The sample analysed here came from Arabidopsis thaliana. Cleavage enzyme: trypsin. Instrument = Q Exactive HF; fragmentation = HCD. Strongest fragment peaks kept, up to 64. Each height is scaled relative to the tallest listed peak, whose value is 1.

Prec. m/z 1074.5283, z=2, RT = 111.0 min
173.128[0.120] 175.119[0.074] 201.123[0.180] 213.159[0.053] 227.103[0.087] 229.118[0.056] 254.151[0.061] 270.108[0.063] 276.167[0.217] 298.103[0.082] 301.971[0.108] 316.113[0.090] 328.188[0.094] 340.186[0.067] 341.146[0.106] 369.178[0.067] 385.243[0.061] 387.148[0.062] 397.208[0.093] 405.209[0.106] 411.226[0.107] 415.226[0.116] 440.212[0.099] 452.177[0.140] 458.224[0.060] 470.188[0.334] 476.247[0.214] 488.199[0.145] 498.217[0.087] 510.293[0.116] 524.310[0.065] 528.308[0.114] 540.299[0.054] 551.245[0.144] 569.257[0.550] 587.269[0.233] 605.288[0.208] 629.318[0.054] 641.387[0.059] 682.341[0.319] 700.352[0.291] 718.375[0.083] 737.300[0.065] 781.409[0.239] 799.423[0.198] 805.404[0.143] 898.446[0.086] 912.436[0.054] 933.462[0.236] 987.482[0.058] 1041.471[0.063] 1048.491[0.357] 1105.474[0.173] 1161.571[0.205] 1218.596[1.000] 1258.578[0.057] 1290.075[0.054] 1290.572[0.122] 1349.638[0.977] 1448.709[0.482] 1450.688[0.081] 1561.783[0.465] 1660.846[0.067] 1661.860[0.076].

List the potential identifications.
EADATVLVMGLDQSIEAETR
Assignment confidence: high
Could also be: nothing close

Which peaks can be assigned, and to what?
y11	1218.596
y12	1349.638
b6-H2O	569.257
y13	1448.709
y14	1561.783
y9	1048.491
b5-H2O	470.188
b7-H2O	682.341
b7	700.352
y8	933.462
b6	587.269
y2	276.167
y4	476.247
y5	605.288
y10	1161.571
b8	799.423
internal TV	201.123
b5	488.199
y7	805.404
internal TV-CO	173.128
y3	405.209
b3	316.113
y6	718.375
b3-H2O	298.103
y15 isotope	1661.860
y1	175.119
y15	1660.846
b4	387.148
internal ATVL	385.243
internal QSIE	458.224
b10	987.482
internal LD	229.118
internal VL	213.159

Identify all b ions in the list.
b3, b4, b5, b6, b7, b8 and b10.

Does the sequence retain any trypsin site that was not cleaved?
No site was missed.

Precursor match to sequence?
The deviation from the calculated m/z of 1074.5281 is +0.2 ppm.

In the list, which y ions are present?
y1, y2, y3, y4, y5, y6, y7, y8, y9, y10, y11, y12, y13, y14 and y15.